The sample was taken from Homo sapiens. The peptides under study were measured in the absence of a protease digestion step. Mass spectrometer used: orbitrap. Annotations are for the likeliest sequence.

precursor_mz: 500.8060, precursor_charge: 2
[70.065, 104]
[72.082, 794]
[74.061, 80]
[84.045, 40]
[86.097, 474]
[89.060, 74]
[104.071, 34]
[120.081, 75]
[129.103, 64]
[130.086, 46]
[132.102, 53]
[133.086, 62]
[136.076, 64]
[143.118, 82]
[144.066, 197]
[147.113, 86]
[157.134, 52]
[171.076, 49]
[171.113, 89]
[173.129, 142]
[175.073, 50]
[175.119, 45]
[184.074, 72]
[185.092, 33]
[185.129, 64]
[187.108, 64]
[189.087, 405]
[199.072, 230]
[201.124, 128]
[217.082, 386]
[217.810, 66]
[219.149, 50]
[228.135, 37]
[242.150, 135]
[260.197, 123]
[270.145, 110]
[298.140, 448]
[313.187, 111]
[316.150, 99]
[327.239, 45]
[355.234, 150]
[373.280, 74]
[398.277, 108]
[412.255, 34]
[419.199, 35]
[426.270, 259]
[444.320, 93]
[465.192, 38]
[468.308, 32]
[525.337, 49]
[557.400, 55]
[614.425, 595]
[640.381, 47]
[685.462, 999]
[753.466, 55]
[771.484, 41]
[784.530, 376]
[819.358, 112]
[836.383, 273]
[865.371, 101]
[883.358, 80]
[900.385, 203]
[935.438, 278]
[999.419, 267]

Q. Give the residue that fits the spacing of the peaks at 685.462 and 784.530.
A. Subtraction gives 99.068, which matches the residue mass of valine (V) (99.068).

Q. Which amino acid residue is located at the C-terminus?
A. K, lysine.

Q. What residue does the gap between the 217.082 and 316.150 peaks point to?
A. Observed difference: 99.068. Matching residue: valine (V). Residue mass: 99.068.

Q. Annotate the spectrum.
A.
y1 +K	147.113
y2 +I	260.197
y3 +L	373.280
y4 +A	444.320
y5 +L	557.400
y6 +G	614.425
y7 +A	685.462
y8 +V	784.530
b2 +DT	217.082
b3 +V	316.150
y1-18	129.103
y1-17	130.086
b2-18	199.072
b3-18	298.140
a2	189.087
VA-28 internal	143.118
LA-28 internal	157.134
VA internal	171.113
TV-28 internal	173.129
LA internal	185.129
TV internal	201.124
VAG internal	228.135
AGL internal	242.150
AGLA internal	313.187
GLAL internal	355.234
Imm-V	72.082
Imm-T	74.061
Imm-L/I	86.097

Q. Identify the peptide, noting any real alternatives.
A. DTVAGLALIK
Certainty: secure, 99%
Alternative assignments: n/a